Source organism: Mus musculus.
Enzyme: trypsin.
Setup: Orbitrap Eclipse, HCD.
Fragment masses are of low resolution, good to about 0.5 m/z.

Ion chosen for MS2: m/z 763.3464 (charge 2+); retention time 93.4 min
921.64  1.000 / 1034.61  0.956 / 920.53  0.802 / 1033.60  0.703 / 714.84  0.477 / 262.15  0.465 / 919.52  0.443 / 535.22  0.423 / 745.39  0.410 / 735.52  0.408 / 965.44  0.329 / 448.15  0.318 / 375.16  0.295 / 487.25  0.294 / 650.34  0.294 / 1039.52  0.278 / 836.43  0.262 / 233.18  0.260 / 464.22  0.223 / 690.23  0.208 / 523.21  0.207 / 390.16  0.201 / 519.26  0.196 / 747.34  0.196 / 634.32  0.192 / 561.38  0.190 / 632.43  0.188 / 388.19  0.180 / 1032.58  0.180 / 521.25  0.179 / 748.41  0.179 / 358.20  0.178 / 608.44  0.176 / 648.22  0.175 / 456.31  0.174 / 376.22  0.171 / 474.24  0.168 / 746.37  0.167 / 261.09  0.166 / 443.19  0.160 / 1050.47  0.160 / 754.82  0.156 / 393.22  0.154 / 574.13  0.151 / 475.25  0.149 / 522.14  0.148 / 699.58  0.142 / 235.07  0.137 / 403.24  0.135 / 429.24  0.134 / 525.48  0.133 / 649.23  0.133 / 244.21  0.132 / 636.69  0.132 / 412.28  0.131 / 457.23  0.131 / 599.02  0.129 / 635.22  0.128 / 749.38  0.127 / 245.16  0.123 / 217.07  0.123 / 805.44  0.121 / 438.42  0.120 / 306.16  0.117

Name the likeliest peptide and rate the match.
PPYESFDELWDK
Probability: 99%
Lower-ranked matches: none close

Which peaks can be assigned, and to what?
y2 262.15; b3 358.20; y6++ 403.24; y3 448.15; b4 487.25; y4 561.38; b5 574.13; y5 690.23; y11++ 714.84; y6 805.44; b7 836.43; b8 965.44; y8 1039.52